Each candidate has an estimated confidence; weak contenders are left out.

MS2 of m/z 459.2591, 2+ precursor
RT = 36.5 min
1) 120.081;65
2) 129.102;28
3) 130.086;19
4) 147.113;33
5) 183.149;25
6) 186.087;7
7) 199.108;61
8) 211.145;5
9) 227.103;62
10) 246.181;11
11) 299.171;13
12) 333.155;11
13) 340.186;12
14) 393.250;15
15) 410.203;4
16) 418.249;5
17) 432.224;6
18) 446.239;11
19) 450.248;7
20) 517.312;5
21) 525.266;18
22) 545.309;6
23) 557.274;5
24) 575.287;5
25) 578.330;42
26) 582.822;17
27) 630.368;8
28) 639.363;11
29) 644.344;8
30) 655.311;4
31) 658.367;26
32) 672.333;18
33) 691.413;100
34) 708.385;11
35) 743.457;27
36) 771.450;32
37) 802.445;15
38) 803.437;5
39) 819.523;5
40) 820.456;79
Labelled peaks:
mz,ion
691.41,y6
820.46,y7
120.08,immonium F
227.10,b2
199.11,a2
578.33,y5
147.11,y1
129.10,y1-H2O
130.09,y1-NH3
525.27,b5
672.33,b6
393.25,y3
802.45,y7-H2O
299.17,LGQ internal
340.19,b3
446.24,LGQF internal
246.18,y2
333.16,GQF internal
644.34,a6
186.09,GQ internal
450.25,precursor-H2O++
432.22,GQFV internal
803.44,y7-NH3
655.31,b6-NH3
Proposed peptide: PELGQFVK
Estimated confidence: 99%
Elemental formula: C43H68N10O12 | Precursor error: +2.0 ppm | Intensity explained: 77% | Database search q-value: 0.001 | From protein: Large ribosomal subunit protein bL28 (rpmB, B2URC9) | Cleavage: one end was not made by the enzyme | Order not shown by the fragments: G4-Q5

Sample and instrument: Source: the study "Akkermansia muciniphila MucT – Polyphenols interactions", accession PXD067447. The sample under study is from Akkermansia muciniphila ATCC BAA-835. Recorded for this sample: strain: MucT (ATCC BAA-835); material: cells; medium: basal medium; treatment: vehicle control; time: 12 h. Cleaved with trypsin. The spectra come from Orbitrap Exploris 480, and fragmentation was by HCD.